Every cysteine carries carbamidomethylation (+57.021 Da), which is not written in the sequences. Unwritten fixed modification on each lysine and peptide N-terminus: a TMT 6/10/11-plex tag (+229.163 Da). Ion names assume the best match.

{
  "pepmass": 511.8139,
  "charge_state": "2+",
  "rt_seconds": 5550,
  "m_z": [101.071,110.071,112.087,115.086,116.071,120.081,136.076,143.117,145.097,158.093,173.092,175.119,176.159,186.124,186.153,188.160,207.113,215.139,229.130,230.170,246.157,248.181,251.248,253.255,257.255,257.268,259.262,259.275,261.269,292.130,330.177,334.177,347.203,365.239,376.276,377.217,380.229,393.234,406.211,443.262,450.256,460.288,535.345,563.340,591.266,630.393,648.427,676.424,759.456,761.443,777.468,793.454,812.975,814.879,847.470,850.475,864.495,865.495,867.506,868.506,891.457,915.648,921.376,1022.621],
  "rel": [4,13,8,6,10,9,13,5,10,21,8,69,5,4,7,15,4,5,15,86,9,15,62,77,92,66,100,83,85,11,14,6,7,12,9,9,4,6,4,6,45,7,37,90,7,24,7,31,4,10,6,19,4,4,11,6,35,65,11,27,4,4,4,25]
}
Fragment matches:
175.119 y1
246.157 y2
347.203 y3
460.288 y4
630.393 y6
393.234 b1
450.256 b2
563.340 b3
676.424 b4
777.468 b5
158.093 y1-NH3
229.130 y2-NH3
330.177 y3-NH3
443.262 y4-NH3
759.456 b5-H2O
365.239 a1
535.345 a3
648.427 a4
1022.621 prec
112.087 immonium R-NH3
136.076 immonium Y
230.170 whole tag
Putative IDs:
1. YGLITAR (secure, 99%)
Formula: C44[13C]4H80N11[15N]O12
Calculated monoisotopic mass: 1021.6123 Da
Matched intensity: 37%
Backbone bonds with an ion: 6 of 6
Precursor neutral mass: 1021.613 Da
Order not fixed by the main ion series: none

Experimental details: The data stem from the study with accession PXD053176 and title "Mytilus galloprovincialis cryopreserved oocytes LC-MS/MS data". The biological material was derived from Mytilus galloprovincialis. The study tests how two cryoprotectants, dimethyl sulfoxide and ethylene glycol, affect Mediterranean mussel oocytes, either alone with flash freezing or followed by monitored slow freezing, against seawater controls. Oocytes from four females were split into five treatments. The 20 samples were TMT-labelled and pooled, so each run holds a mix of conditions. Recorded for this sample: material: oocytes; multiplexed conditions: seawater control, DMSO 1.5 M, ethylene glycol 1.5 M, each cryoprotectant with flash freezing or monitored slow freezing; fraction: 6. The protease here was trypsin. Acquisition instrument: LTQ Orbitrap Elite.